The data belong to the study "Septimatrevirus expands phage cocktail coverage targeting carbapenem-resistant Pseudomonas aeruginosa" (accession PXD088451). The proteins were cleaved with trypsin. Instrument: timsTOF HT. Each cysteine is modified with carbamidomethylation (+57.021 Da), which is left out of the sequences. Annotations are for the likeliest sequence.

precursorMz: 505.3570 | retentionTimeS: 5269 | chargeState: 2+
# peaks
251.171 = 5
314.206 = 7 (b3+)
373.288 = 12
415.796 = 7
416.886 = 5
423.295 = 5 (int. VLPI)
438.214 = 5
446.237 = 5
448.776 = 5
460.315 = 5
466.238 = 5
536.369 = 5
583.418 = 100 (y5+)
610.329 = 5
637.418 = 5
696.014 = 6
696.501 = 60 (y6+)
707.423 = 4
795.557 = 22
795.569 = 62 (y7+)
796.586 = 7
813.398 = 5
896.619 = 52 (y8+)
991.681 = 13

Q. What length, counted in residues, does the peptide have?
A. Length: 9 residues.

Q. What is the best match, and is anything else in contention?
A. LTVLPILLK - confident, 99%

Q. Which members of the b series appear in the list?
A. b3.

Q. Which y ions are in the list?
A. y5, y6, y7 and y8.